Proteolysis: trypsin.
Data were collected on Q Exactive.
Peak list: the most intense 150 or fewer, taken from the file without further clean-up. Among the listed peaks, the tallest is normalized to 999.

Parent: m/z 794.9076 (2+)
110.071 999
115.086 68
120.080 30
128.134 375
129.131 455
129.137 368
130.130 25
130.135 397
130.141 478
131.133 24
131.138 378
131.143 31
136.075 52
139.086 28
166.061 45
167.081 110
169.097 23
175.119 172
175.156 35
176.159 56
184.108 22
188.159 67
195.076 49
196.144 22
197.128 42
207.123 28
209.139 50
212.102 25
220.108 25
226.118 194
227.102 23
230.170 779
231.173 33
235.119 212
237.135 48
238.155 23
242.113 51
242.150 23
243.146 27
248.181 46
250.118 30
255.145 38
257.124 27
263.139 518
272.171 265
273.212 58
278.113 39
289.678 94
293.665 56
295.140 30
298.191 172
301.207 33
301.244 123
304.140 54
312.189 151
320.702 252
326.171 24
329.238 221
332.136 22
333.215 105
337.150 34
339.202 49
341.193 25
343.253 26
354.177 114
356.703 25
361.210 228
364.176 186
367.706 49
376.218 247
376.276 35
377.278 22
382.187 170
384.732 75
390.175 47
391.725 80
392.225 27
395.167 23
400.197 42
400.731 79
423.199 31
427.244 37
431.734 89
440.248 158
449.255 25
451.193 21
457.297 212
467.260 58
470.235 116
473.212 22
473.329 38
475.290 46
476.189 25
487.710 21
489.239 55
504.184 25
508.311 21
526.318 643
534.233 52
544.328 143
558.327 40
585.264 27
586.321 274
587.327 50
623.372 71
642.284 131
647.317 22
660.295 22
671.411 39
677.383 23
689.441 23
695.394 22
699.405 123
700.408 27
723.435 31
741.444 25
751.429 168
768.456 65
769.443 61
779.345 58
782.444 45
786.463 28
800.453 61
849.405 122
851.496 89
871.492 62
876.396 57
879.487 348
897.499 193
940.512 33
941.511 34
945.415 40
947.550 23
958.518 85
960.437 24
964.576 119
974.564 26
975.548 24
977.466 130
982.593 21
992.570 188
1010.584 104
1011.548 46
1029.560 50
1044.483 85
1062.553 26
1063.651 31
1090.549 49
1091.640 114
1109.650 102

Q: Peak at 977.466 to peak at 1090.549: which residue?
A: gap=113.083; residue=leucine or isoleucine (L/I); residue mass=113.084

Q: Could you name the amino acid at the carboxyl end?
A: F = phenylalanine.

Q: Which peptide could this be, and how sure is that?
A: {"(+229.16)-VQS(+79.97)PQQIVHPF": "99%"}

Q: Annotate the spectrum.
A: y2 263.14, y3 400.20, b1 329.24, b2 457.30, b5 849.41, b6 977.47, b7 1090.55, y3-H2O 382.19, b3-H3PO4 526.32, b4-H3PO4 623.37, b5-H3PO4 751.43, b6-H3PO4 879.49, b6-NH3 960.44, b7-H3PO4 992.57, b8-H3PO4 1091.64, a1 301.24, a7 1062.55, int PQQ 354.18, int PQQI 467.26, Imm-H 110.07, Imm-F 120.08, intact tag 230.17, reporter ion 128.13, reporter ion 129.13, reporter ion 129.14, reporter ion 130.13, reporter ion 130.14, reporter ion 130.14, reporter ion 131.13, reporter ion 131.14, reporter ion 131.14, intact tag iso1 231.17

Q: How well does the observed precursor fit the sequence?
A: Using the theoretical m/z of 794.9079, one obtains an error of -0.4 ppm.

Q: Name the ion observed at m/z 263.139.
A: Peak m/z 263.139 -> y2: the last 2 residues (PF), charge 1+.

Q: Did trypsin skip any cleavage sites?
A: The peptide contains none.

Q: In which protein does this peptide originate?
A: Glutamine and serine-rich protein 1 (QSER1, Q2KHR3), residues 757 to 767.